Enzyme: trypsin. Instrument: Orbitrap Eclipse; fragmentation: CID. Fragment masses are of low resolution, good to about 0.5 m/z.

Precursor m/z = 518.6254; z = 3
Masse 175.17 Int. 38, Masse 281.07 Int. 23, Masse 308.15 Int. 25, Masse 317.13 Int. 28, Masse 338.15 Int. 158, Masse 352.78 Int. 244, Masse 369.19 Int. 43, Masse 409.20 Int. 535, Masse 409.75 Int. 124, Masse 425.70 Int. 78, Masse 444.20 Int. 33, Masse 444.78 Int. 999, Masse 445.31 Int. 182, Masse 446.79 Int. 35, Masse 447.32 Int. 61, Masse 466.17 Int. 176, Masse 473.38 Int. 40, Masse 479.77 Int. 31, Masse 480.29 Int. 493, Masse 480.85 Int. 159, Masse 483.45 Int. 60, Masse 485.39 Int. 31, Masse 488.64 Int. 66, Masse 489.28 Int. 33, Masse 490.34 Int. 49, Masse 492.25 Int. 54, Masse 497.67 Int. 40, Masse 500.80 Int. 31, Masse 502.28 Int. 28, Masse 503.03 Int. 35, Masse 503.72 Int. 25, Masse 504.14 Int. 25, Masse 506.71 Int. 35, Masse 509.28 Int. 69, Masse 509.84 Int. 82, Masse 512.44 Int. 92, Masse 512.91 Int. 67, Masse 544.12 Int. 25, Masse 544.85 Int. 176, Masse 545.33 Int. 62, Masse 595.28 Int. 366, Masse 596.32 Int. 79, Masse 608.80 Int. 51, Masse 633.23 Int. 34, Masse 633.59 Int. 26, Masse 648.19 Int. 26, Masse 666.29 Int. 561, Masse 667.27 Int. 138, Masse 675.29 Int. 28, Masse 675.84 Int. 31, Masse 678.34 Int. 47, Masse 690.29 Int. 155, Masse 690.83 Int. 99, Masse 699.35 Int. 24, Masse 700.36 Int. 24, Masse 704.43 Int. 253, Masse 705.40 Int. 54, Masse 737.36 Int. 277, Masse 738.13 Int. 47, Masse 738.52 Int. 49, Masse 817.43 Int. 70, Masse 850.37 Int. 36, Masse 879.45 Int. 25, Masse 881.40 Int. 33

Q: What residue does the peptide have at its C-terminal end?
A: Arginine (R)

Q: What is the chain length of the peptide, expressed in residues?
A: 12 residues in total.

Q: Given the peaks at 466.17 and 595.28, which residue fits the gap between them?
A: The residue matching the gap of 129.11 is glutamate (E), residue mass 129.04.

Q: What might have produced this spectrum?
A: (+304.21)-AVSAAIAAEQYR - 99%

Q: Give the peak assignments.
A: {"175.17": "y1 +R", "338.15": "y2 +Y", "466.17": "y3 +Q", "595.28": "y4 +E", "666.29": "y5 +A", "737.36": "y6 +A", "369.19": "y6++", "850.37": "y7 +I", "425.70": "y7++", "704.43": "b5", "352.78": "b5++", "817.43": "b6 +I", "409.20": "b6++", "444.78": "b7++ +A", "480.29": "b8++ +A", "544.85": "b9++ +E", "608.80": "b10++ +Q", "690.29": "b11++ +Y", "447.32": "a2", "596.32": "y4 iso1", "667.27": "y5 iso1", "705.40": "b5 iso1"}

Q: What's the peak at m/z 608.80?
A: The ion observed at m/z 608.80 is b10++. It represents the first 10 residues (AVSAAIAAEQ), charge 2+.